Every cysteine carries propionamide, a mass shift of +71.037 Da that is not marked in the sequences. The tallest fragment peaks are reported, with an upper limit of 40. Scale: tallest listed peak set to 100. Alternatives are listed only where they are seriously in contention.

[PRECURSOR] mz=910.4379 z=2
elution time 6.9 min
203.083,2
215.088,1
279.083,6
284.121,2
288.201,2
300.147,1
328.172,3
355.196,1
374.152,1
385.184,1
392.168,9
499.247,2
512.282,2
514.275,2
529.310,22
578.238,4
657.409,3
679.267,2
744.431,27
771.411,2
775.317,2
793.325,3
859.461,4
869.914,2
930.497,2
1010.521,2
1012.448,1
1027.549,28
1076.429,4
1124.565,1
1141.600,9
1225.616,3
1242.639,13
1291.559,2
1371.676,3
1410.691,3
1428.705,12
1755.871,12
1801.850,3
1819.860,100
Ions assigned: 279.083 (b2), 284.121 (internal PAD), 288.201 (y2), 355.196 (internal PGSI), 374.152 (b3-H2O), 392.168 (b3), 499.247 (internal PADSK), 512.282 (y5-NH3), 514.275 (y10(2+)), 529.310 (y5), 578.238 (b5), 657.409 (y6), 679.267 (b6), 744.431 (y7), 771.411 (y15(2+)), 775.317 (b7-H2O), 793.325 (b7), 859.461 (y8), 930.497 (y9), 1010.521 (y10-NH3), 1027.549 (y10), 1076.429 (b10), 1124.565 (y11-NH3), 1141.600 (y11), 1225.616 (y12-NH3), 1242.639 (y12), 1291.559 (b12), 1371.676 (y13), 1410.691 (y14-H2O), 1428.705 (y14), 1819.860 (precursor)
Interpretation: M[+15.9949]MLGETNPADSKPGSIR
Assignment confidence: weak
Close rivals: MM[+15.9949]LGETNPADSKPGSIR (very weak)
Protein's organism: Dicentrarchus labrax

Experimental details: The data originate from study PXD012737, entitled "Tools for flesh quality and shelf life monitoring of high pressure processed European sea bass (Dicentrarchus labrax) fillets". The sample analysed here came from Dicentrarchus labrax. The study tests how high pressure processing (600 MPa, 25 °C, 5 min) affects the quality and shelf life of European sea bass fillets stored at 2 °C, compared with unprocessed control fillets. Label-free SWATH-MS proteomics was run on pooled myofibrillar and sarcoplasmic protein extracts from control and processed fillets after short-term and long-term storage. Proteins were subjected to digestion with trypsin. Acquired on TripleTOF 5600.